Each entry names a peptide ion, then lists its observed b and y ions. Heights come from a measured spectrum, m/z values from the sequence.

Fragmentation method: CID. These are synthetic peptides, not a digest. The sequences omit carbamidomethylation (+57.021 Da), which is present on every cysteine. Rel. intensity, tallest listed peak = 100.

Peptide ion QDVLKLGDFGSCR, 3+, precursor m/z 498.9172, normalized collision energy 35
168.078 1 y2^2
175.119 5 y1
211.594 4 y3^2
240.105 8 y4^2
244.093 8 b2
313.639 29 y5^2
335.150 10 y2
343.161 9 b3
349.216 1 b6^2
371.153 6 y6^2
377.727 3 b7^2
399.664 5 y7^2
422.182 26 y3
435.240 5 b8^2
456.206 25 y8^2
456.245 25 b4
479.203 100 y4
508.774 2 b9^2
520.253 60 y9^2
537.285 1 b10^2
576.795 72 y10^2
580.801 3 b11^2
584.340 2 b5
626.271 99 y5
626.329 99 y11^2
660.816 2 b12^2
683.843 11 y12^2
697.424 2 b6
741.298 6 y6
754.446 1 b7
798.320 9 y7
869.473 1 b8
911.404 4 y8
1016.541 1 b9
1039.499 1 y9
1073.563 1 b10
1152.583 1 y10

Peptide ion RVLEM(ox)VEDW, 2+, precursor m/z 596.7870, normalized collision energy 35
205.097 36 y1
256.177 4 b2
320.124 56 y2
323.173 1 b5^2
369.261 14 b3
437.229 7 b7^2
449.167 20 y3
494.742 28 b8^2
498.303 16 b4
548.235 13 y4
645.339 17 b5
695.271 9 y5
744.407 38 b6
824.313 9 y6
873.450 83 b7
937.397 3 y7
988.477 100 b8

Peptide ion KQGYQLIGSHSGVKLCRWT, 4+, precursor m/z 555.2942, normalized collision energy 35
157.595 1 b3^2
239.126 1 b4^2
257.161 1 b2
288.490 1 y6^3
303.156 2 b5^2
306.145 1 y2
311.642 1 y4^2
314.182 1 b3
321.513 1 y7^3
359.698 2 b6^2
368.184 2 y5^2
371.533 1 b10^3
415.217 6 y10^3
416.240 2 b7^2
419.551 1 b12^3
432.231 3 y6^2
444.228 4 y11^3
444.751 4 b8^2
452.574 1 b13^3
462.246 2 y3
463.235 11 y12^3
477.246 3 b4
481.766 2 y7^2
488.267 1 b9^2
495.272 4 b14^3
510.276 5 y8^2
532.967 3 b15^3
538.624 7 y14^3
556.796 1 b10^2
581.310 1 y15^3
586.310 1 b16^3
600.312 1 b11^2
605.304 9 b5
622.277 12 y4
622.322 12 y10^2
628.823 1 b12^2
635.665 3 y16^3
638.344 1 b17^3
654.672 11 y17^3
665.838 9 y11^2
678.357 3 b13^2
694.349 100 y12^2
697.358 9 y18^3
700.370 3 b18^3
718.388 20 b6
735.361 5 y5
742.404 6 b14^2
750.891 34 y13^2
807.433 12 y14^2
831.472 2 b7
863.456 2 y6
871.462 2 y15^2
888.494 1 b8
952.994 1 y16^2
962.524 1 y7
975.526 1 b9
981.504 1 y17^2
1019.545 1 y8
1045.534 1 y18^2
1106.578 1 y9
1112.585 1 b10
1243.636 1 y10
1355.707 1 b13

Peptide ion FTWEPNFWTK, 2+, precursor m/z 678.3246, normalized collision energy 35
248.160 4 y2
249.123 11 b2
434.240 7 y3
435.203 10 b3
554.267 59 y8^2
564.245 47 b4
604.790 24 y9^2
661.298 56 b5
775.341 8 b6
792.404 100 y6
921.446 34 y7
922.409 14 b7
1107.526 56 y8
1108.489 15 b8
1208.573 10 y9
1209.536 11 b9

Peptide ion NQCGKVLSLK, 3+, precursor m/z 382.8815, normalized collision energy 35
147.113 5 y1
174.118 2 y3^2
230.660 15 y4^2
243.109 16 b2
260.197 5 y2
280.194 10 y5^2
294.632 6 b5^2
344.166 5 b6^2
344.242 5 y6^2
347.229 57 y3
372.753 30 y7^2
400.708 4 b7^2
403.139 3 b3
444.224 23 b8^2
452.768 100 y8^2
460.161 44 b4
460.313 44 y4
500.766 5 b9^2
516.797 34 y9^2
559.381 13 y5
588.256 5 b5
687.324 3 b6
687.476 3 y6
744.498 1 y7
800.408 1 b7
887.440 1 b8
904.528 1 y8
1032.587 1 y9

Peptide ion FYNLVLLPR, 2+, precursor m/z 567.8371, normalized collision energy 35
175.119 3 y1
272.172 43 y2
299.208 1 y5^2
311.139 10 b2
355.750 1 y6^2
385.256 62 y3
412.771 1 y7^2
425.182 16 b3
494.303 1 y8^2
498.340 100 y4
538.266 39 b4
597.408 63 y5
637.334 57 b5
710.492 14 y6
750.419 42 b6
824.535 31 y7
863.503 30 b7
960.555 1 b8
987.599 1 y8

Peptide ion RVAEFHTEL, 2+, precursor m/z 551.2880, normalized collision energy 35
250.129 1 y4^2
256.177 1 b2
261.145 1 y2
302.166 1 b5^2
327.214 2 b3
362.192 8 y3
370.696 22 b6^2
421.219 43 b7^2
456.257 27 b4
473.237 1 y8^2
485.741 100 b8^2
499.251 4 y4
603.325 12 b5
646.320 10 y5
740.384 28 b6
775.362 2 y6
841.432 7 b7
846.399 1 y7
945.468 1 y8
970.474 1 b8

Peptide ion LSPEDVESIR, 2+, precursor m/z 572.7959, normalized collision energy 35
175.119 1 y1
201.123 1 b2
288.203 1 y2
298.176 1 b3
302.177 1 y5^2
375.235 1 y3
424.211 1 y7^2
427.219 1 b4
472.738 100 y8^2
504.278 1 y4
516.254 2 y9^2
542.246 1 b5
603.346 1 y5
641.314 1 b6
718.373 1 y6
770.357 1 b7
847.416 1 y7
857.389 1 b8
944.468 7 y8
970.473 1 b9
1031.500 1 y9

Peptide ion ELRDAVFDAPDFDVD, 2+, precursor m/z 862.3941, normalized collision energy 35
243.134 1 b2
348.140 1 y3
399.235 3 b3
416.222 1 b7^2
495.209 4 y4
509.254 1 b9^2
514.262 3 b4
585.299 5 b5
610.235 1 y5
615.293 4 b11^2
684.367 42 b6
688.828 11 b12^2
707.288 85 y6
741.331 2 y13^2
746.341 45 b13^2
778.325 34 y7
795.875 95 b14^2
797.873 2 y14^2
831.436 33 b7
893.352 11 y8
946.463 33 b8
1017.500 100 b9
1040.421 38 y9
1114.553 2 b10
1139.489 5 y10
1210.526 1 y11
1229.580 9 b11
1325.553 2 y12
1376.648 12 b12
1481.654 1 y13
1491.675 6 b13
1590.743 1 b14
1594.738 1 y14